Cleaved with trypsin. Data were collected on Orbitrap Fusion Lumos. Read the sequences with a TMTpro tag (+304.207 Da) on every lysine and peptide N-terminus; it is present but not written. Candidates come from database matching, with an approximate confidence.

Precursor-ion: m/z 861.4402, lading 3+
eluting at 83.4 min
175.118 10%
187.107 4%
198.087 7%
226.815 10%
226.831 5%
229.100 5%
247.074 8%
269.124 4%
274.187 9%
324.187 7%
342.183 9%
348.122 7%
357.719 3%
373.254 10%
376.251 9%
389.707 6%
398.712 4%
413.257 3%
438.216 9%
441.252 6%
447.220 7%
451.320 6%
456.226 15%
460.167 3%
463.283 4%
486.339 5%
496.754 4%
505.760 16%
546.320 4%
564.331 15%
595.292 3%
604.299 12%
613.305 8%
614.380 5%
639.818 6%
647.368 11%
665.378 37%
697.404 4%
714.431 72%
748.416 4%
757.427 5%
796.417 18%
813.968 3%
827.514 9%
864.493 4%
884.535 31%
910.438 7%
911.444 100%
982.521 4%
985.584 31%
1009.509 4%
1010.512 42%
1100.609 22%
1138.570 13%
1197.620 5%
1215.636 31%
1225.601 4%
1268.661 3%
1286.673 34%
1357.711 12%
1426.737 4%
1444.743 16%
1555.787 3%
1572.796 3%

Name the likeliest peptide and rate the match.
1. ASTTMDVQSAADDTGLPMLVVR 0.99

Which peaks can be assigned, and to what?
911.444 = b6 | 714.431 = y6 | 1010.512 = b7 | 665.378 = b4 | 1286.673 = y12 | 1215.636 = y11 | 985.584 = y9 | 884.535 = y8 | 1100.609 = y10 | 796.417 = b5 | 1444.743 = y14 | 564.331 = b3 | 1138.570 = b8 | 1357.711 = y13 | 647.368 = b4-18 | 373.254 = y3 | 175.118 = y1 | 827.514 = y7 | 342.183 = int LPM | 274.187 = y2 | 376.251 = b1 | 247.074 = int MD | 348.122 = int TMD | 441.252 = int PMLV | 229.100 = int PM | 486.339 = y4 | 1197.620 = y11-18 | 463.283 = b2 | 697.404 = y6-17 | 546.320 = b3-18 | 1225.601 = b9 | 982.521 = a7 | 1426.737 = y14-18 | 1555.787 = y15-17 | 357.719 = y6^2 | 1572.796 = y15 | 1268.661 = y12-18

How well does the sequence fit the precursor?
Calculation gives m/z 861.4424, hence an error of -2.5 ppm.

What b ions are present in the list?
b1, b2, b3, b4, b5, b6, b7, b8 and b9.

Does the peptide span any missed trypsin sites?
None.

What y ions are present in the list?
y1, y2, y3, y4, y6, y7, y8, y9, y10, y11, y12, y13, y14 and y15.